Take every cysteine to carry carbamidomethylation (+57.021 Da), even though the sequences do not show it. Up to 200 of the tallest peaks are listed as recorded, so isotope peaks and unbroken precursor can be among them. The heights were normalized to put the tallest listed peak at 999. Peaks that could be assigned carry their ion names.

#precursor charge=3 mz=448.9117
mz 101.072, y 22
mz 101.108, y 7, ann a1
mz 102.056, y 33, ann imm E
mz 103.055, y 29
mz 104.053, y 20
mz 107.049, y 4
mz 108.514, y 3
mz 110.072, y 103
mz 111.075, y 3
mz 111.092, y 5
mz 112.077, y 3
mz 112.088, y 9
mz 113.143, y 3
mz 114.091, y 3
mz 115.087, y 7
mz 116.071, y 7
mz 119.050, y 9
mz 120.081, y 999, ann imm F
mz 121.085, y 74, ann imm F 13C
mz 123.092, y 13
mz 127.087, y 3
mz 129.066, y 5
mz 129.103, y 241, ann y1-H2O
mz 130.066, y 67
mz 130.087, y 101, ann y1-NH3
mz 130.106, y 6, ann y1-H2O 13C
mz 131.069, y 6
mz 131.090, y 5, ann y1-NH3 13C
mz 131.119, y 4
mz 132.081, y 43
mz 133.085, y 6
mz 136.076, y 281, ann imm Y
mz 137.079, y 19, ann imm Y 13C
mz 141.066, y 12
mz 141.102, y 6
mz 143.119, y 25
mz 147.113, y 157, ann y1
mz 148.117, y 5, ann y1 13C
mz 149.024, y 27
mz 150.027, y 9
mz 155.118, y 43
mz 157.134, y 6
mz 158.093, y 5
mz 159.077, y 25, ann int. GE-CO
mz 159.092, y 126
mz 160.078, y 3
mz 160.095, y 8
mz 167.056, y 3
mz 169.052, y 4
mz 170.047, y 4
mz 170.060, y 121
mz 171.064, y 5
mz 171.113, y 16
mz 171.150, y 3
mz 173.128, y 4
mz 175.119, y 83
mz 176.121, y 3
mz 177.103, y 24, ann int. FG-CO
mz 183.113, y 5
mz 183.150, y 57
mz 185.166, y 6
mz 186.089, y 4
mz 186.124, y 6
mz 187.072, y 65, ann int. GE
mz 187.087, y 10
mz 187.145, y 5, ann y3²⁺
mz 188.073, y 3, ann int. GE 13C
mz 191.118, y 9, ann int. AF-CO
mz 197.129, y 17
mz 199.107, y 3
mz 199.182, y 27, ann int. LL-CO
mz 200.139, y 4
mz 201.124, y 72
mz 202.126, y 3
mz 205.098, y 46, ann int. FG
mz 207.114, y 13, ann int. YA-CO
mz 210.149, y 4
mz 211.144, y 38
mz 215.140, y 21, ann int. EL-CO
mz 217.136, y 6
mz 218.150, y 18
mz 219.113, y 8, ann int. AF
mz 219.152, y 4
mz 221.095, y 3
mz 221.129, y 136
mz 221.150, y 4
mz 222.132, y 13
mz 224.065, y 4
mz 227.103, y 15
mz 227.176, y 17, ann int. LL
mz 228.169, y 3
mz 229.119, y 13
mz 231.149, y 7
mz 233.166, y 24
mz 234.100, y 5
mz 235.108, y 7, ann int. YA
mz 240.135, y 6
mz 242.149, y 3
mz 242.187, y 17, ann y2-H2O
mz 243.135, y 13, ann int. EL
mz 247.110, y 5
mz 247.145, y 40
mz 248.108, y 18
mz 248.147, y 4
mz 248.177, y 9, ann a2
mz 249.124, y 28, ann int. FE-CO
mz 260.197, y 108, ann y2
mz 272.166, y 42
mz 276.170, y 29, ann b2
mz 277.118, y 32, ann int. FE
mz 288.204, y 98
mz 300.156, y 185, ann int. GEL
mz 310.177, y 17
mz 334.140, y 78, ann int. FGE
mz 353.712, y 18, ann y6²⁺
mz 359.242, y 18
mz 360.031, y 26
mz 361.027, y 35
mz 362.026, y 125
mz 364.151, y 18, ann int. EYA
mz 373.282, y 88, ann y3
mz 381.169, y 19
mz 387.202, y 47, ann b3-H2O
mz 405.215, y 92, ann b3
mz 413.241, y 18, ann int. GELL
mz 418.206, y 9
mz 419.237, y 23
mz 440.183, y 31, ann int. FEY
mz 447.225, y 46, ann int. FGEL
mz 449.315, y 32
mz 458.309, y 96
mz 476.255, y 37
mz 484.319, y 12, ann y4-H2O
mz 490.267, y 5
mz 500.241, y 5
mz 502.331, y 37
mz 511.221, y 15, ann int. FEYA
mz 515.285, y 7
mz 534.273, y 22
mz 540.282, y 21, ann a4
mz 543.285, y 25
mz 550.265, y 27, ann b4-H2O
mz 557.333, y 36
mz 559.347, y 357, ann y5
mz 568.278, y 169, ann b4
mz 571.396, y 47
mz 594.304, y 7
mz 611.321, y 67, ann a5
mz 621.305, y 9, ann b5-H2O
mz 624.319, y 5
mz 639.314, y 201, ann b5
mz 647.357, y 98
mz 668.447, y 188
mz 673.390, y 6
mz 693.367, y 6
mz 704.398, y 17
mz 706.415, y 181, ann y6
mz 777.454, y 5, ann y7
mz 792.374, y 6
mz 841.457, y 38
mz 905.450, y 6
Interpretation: KFEYAFGELLK, probability 99%
Modified residues: none | Chemical formula: C66H97N13O17 | Calculated mass: 1343.7125 Da | Matched intensity: 61% | Bonds covered: 8 of 10 | Neutral mass: 1343.713 Da

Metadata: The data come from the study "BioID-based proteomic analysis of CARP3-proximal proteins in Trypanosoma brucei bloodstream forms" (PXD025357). Sample organism: Trypanosoma brucei. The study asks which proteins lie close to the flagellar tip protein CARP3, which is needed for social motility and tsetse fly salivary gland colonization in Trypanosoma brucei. The sample: material: cells; time: bloodstream form. Enzymatic digestion was performed using trypsin. Instrument = Q Exactive. The peak lists were processed by MaxQuant, which moves fragments of known charge to their 1+ m/z.